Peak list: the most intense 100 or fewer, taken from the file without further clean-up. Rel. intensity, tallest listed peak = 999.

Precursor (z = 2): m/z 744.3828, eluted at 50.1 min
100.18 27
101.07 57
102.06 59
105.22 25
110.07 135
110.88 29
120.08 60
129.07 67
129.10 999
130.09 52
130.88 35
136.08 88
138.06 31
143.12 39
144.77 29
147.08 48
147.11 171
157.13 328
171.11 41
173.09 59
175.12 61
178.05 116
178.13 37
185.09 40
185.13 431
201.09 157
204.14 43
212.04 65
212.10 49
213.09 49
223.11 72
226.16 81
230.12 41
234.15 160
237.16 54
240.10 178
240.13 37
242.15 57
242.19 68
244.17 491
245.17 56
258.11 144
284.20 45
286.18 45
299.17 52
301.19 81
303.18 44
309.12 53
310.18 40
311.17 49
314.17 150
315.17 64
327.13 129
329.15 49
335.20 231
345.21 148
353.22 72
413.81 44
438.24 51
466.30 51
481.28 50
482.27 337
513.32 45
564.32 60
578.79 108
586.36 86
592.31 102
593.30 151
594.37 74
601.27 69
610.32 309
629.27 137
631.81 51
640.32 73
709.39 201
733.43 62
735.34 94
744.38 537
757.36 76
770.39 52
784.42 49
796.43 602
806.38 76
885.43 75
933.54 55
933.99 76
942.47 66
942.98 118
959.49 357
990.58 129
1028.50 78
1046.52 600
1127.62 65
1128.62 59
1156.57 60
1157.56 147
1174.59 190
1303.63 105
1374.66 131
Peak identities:
| m/z | ion |
|---|---|
| 147.11 | y1 +K |
| 234.15 | y2 +S |
| 335.20 | y3 +T |
| 482.27 | y4 +F |
| 610.32 | y5 +Q |
| 709.39 | y6 +V |
| 796.43 | y7 +S |
| 959.49 | y8 +Y |
| 1046.52 | y9 +S |
| 1174.59 | y10 +Q |
| 1303.63 | y11 +E |
| 1374.66 | y12 +A |
| 185.13 | b2 +IA |
| 314.17 | b3 +E |
| 129.10 | y1-H2O |
| 130.09 | y1-NH3 |
| 592.31 | y5-H2O |
| 593.30 | y5-NH3 |
| 942.47 | y8-NH3 |
| 1028.50 | y9-H2O |
| 1156.57 | y10-H2O |
| 1157.56 | y10-NH3 |
| 578.79 | y10-H2O++ |
| 157.13 | a2 |
| 286.18 | a3 |
| 744.38 | prec++ |
| 173.09 | internal AE-CO |
| 201.09 | internal AE |
| 230.12 | internal EQ-CO |
| 240.10 | internal EQ-H2O |
| 258.11 | internal EQ |
| 315.17 | internal SVQ |
| 329.15 | internal AEQ |
| 101.07 | imm. Q |
| 102.06 | imm. E |
| 120.08 | imm. F |
| 136.08 | imm. Y |
Best match: IAEQSYSVQFTSK - almost certain
Mods: none; Calculated monoisotopic mass: 1486.7304 Da; Precursor error: +13.9 ppm; Share of listed intensity explained: 63%; Bonds covered: 12 of 12; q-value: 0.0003; Measured neutral mass: 1486.751 Da; Stretches of unproven order: none

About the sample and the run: Digestion of the proteins employed trypsin. How were the spectra acquired? On Orbitrap Fusion Lumos, using HCD.